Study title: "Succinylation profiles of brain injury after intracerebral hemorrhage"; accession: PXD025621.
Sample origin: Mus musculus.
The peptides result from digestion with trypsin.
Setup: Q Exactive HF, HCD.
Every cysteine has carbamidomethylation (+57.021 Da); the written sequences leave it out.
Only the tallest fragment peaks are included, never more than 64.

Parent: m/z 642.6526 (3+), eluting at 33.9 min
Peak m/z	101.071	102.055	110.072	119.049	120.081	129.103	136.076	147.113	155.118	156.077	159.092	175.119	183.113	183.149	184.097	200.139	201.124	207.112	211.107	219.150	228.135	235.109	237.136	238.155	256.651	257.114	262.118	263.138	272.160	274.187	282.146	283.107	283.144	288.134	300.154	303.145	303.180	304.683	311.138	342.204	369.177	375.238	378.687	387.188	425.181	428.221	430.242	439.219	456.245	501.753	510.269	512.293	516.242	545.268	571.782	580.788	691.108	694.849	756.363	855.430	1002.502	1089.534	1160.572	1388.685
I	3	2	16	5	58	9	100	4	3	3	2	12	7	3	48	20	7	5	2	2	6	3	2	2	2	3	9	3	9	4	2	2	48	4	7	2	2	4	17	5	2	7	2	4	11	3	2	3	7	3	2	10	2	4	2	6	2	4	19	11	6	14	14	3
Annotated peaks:
mz,ion
136.076,immonium Y
120.081,immonium F
283.144,a2
200.139,internal NI-CO
756.363,y6
311.138,b2
110.072,immonium H
1089.534,y9
1160.572,y10
175.119,y1
855.430,y7
425.181,b3
512.293,y4
262.118,internal FN
272.160,internal K[+100.0160]A-CO
375.238,y3
456.245,internal NIK[+100.0160]
183.113,internal TV-H2O
201.124,internal TV
300.154,internal K[+100.0160]A
228.135,internal NI
1002.502,y8
580.788,y10 2+
207.112,internal SF-CO
342.204,internal IK[+100.0160]
387.188,internal K[+100.0160]AS
274.187,y2
694.849,y11 2+
545.268,y9 2+
1388.685,y11
501.753,y8 2+
235.109,internal SF
428.221,y7 2+
369.177,internal K[+100.0160]AS-H2O
571.782,y10-H2O 2+
378.687,y6 2+
102.055,immonium E
256.651,y4 2+
Rank 1: YFNIK[+100.0160]ASFVDEHTVR
Probability correct: 0.99
PTMs: succinylation on K5
Calculated mass: 1924.9319 Da
Precursor error: +2.1 ppm
Organism: Mus musculus
Stretches of unproven order: Y1-F2, D10-E11